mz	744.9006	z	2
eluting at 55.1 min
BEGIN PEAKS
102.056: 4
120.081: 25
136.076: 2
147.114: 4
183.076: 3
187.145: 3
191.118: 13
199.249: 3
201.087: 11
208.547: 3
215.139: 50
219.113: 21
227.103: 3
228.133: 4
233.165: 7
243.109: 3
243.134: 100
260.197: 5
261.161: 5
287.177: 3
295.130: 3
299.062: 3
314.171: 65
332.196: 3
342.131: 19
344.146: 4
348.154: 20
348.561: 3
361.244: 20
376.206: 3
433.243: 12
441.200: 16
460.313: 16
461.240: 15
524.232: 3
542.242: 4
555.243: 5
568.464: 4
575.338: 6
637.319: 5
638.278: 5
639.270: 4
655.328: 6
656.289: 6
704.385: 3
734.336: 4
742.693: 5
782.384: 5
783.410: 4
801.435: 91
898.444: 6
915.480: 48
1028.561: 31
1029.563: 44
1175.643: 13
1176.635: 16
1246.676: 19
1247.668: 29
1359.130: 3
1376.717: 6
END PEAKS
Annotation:
147.114 → y1 +K
260.197 → y2 +L
361.244 → y3 +T
460.313 → y4 +V
575.338 → y5 +D
704.385 → y6 +E
801.435 → y7 +P
915.480 → y8 +N
1028.561 → y9 +L
1246.676 → y11 +AF
243.134 → b2 +IE
314.171 → b3 +A
461.240 → b4 +F
898.444 → y8-NH3
215.139 → a2
433.243 → a4
183.076 → internal EA-H2O
191.118 → internal AF-CO
201.087 → internal EA
219.113 → internal AF
227.103 → internal PE
228.133 → internal LN
233.165 → internal FL-CO
261.161 → internal FL
332.196 → internal AFL
342.131 → internal PED
344.146 → internal EDV
348.154 → internal EAF
441.200 → internal PEDV
542.242 → internal PEDVT
655.328 → internal PEDVTL
102.056 → imm E
120.081 → imm F
Match: IEAFLNPEDVTLK
Confidence in the match: confident
Runners-up: none in contention
Modified residues: none; Chemical formula: C68H109N15O22; Theoretical neutral mass: 1487.7872 Da; Error: -0.3 ppm; Bonds covered: 11 of 12; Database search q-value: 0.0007; Protein's organism: Clostridioides difficile; Residues the ladder does not order: I1-E2

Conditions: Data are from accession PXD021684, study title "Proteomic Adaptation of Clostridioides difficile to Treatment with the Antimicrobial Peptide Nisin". Derived from Clostridioides difficile 630. Digestion of the proteins employed trypsin. Method used for fragmentation: HCD.